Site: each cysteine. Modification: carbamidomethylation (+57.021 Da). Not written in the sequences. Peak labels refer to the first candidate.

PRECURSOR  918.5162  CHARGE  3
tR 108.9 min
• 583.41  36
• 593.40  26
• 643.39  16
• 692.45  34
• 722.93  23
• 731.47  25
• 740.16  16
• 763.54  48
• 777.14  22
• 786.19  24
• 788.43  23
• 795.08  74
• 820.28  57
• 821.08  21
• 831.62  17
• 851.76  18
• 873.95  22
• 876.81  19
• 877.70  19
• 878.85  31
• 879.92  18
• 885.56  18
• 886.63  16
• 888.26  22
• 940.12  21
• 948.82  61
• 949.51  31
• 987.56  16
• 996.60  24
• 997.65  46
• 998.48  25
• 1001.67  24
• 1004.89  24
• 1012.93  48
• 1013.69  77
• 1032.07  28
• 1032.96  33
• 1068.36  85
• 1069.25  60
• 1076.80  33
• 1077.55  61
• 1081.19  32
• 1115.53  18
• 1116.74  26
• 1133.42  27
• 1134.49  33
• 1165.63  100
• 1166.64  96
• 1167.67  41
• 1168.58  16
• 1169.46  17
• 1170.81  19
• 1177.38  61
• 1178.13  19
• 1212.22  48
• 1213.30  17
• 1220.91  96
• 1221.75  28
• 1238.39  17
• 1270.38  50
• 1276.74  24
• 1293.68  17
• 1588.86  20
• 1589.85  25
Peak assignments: 593.40 = y6 | 692.45 = y7 | 763.54 = y8 | 997.65 = y10 | 1165.63 = y12 | 1293.68 = y13 | 820.28 = y16^2 | 876.81 = y17^2 | 948.82 = y19^2 | 1012.93 = y20^2 | 1077.55 = y21^2 | 1177.38 = y23^2 | 1220.91 = y24^2 | 1270.38 = y25^2 | 1115.53 = b11 | 1588.86 = b15 | 795.08 = b15^2 | 878.85 = b17^2 | 1081.19 = b21^2 | 1238.39 = b24^2 | 1276.74 = y13-NH3 | 786.19 = b15-H2O^2 | 583.41 = y12^2 or b6-H2O | 1068.36 = y11 or y21-H2O^2 | 998.48 = y10+i
Peptide: LTVSSLQESGLK[Label:2H(4)]VNQPASFAVSLNGAK[Label:2H(4)]
Assignment confidence: 99%
Other possibilities: none
Modifications: a SILAC label on K12 and a SILAC label on K27 | Intensity explained: 51% | Source protein: Filamin-A (FLNA, P21333) | Location: 2335-2361 | Protein's organism: Homo sapiens | Observed mass: 2752.527 Da | Order taken from the database: L1-T2, S5-L6, S9-G10, K12-N14, P16-A17, S18-F19, S22-N24, G25-K27

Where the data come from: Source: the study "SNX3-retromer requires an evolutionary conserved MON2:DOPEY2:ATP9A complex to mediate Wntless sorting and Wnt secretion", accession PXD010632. The origin of the sample is Homo sapiens. The sample: strain: RPE-1; material: cell lysate; extract: GFP nanotrap immunoprecipitation; silac channels: GFP (light), GFP-SNX3 (medium), GFP-SNX12 (heavy). Digestion of the proteins employed trypsin. Spectra from LTQ Orbitrap Velos, fragmentation method CID. Low-resolution MS/MS; allow 0.5 m/z on fragment masses.